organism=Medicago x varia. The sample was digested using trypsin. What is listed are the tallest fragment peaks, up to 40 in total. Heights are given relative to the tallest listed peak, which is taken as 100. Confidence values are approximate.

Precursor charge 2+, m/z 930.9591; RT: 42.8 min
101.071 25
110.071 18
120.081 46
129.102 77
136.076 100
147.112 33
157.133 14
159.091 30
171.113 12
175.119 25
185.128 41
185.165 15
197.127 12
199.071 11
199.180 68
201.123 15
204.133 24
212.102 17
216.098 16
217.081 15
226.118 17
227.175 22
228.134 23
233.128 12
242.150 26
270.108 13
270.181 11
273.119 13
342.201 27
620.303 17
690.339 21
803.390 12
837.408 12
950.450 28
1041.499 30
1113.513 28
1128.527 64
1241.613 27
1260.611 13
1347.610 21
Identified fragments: y1 +K (147.112), y6 (690.339), y7 +F (837.408), y9 +GF (1041.499), y10 +S (1128.527), y11 +I (1241.613), b2 +IA (185.128), b7 (620.303), y1-H2O (129.102), a2 (157.133), internal SGA (216.098), internal GAI (242.150), internal GSGA (273.119), imm(Q) (101.071), imm(F) (120.081), imm(Y) (136.076)
Best match: IAYGSGAISGFFSQDNVK (highly likely, 90%)
Modifications: none
Molecular formula: C84H125N21O27
Calculated mass: 1859.9054 Da
Precursor mass error: -0.9 ppm
Backbone bonds with an ion: 7 of 17
Source protein: Fungal proteinase A, aspartic proteinase superfamily protein (25485793, A0A072VYH6)
Location: 145-162
Measured neutral mass: 1859.904 Da